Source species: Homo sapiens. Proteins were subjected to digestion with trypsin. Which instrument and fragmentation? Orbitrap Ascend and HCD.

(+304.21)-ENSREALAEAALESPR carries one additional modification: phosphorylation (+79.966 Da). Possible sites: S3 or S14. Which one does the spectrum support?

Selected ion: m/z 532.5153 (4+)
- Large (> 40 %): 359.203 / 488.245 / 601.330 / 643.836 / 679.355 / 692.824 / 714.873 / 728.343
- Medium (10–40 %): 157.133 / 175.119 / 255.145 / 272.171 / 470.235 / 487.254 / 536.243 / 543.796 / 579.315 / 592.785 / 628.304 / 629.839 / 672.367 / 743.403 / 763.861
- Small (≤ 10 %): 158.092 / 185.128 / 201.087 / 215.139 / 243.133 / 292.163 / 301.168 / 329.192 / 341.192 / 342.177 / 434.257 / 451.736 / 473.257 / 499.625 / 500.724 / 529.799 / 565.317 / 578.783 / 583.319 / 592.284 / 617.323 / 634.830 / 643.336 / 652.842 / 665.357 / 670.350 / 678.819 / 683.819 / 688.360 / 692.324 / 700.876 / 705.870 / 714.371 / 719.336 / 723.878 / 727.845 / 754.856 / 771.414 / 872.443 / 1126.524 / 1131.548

On the basis of y4 at 488.245, y5 at 601.330 and b9++ at 692.824, the site that fits is S3, not S14. The site of modification is S3; the peptide is (+304.21)-ENS(+79.97)REALAEAALESPR.

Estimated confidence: 99%
Fragment annotation:
| m/z | ion |
|---|---|
| 157.133 | internal AL-CO |
| 158.092 | y1-NH3 |
| 175.119 | y1 |
| 185.128 | internal AL |
| 201.087 | internal EA |
| 215.139 | internal LE-CO |
| 243.133 | internal LE |
| 255.145 | y2-NH3 |
| 272.171 | y2 |
| 292.163 | y5-H2O++ |
| 301.168 | y5++ |
| 341.192 | y3-H2O |
| 342.177 | y3-NH3 |
| 359.203 | y3 |
| 434.257 | b1 |
| 451.736 | b5-H3PO4++ |
| 470.235 | y4-H2O |
| 487.254 | b6-H3PO4++ |
| 488.245 | y4 |
| 500.724 | b5++ |
| 536.243 | b6++ |
| 543.796 | b7-H3PO4++ |
| 579.315 | b8-H3PO4++ |
| 583.319 | y5-H2O |
| 592.785 | b7++ |
| 601.330 | y5 |
| 617.323 | b3-H3PO4 |
| 628.304 | b8++ |
| 643.836 | b9-H3PO4++ |
| 672.367 | y6 |
| 679.355 | b10-H3PO4++ |
| 683.819 | b9-H2O++ |
| 692.824 | b9++ |
| 714.873 | b11-H3PO4++ |
| 719.336 | b10-H2O++ |
| 728.343 | b10++ |
| 743.403 | y7 |
| 754.856 | b11-H2O++ |
| 763.861 | b11++ |
| 771.414 | b12-H3PO4++ |
| 872.443 | y8 |